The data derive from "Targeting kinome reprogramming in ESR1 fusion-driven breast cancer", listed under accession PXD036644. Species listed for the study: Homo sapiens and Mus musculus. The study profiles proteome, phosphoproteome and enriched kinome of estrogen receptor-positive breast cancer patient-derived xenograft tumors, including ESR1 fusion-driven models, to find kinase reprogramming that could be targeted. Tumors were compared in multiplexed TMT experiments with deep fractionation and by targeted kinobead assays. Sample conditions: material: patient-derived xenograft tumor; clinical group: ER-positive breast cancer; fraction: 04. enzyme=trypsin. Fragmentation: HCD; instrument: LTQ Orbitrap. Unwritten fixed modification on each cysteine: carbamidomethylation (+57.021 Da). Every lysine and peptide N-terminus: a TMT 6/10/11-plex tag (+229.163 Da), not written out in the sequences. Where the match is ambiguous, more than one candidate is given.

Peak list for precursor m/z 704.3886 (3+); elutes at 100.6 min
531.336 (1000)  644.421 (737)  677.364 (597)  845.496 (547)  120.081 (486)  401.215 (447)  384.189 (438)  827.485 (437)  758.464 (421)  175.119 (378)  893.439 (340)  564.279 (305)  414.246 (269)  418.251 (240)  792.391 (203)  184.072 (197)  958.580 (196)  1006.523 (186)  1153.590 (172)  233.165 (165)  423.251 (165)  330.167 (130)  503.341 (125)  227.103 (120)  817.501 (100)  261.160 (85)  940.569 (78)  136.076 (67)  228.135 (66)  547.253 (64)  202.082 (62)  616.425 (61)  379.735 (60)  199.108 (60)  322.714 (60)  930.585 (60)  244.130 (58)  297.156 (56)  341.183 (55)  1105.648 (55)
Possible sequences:
- STLINSLFLTDLYPER: firm
Modifications: only the fixed ones
Chemical formula: C94[13C]4H156N21[15N]O29
Calculated mass: 2110.1513 Da
Error: -3.5 ppm
Explained intensity: 92%
Neutral mass: 2110.144 Da
Assignments:
120.08 → F immonium
136.08 → Y immonium
175.12 → y1
184.07 → internal NS-H2O
199.11 → internal PE-CO
202.08 → internal NS
227.10 → internal PE
228.14 → internal IN
233.17 → internal LF-CO
261.16 → internal LF
330.17 → internal LTD
384.19 → y3-NH3
401.22 → y3
418.25 → b2
503.34 → a3
531.34 → b3
547.25 → y4-NH3
564.28 → y4
616.43 → a4
644.42 → b4
677.36 → y5
758.46 → b5
792.39 → y6
817.50 → a6
827.49 → b6-H2O
845.50 → b6
893.44 → y7
930.59 → a7
940.57 → b7-H2O
958.58 → b7
1006.52 → y8
1105.65 → b8
1153.59 → y9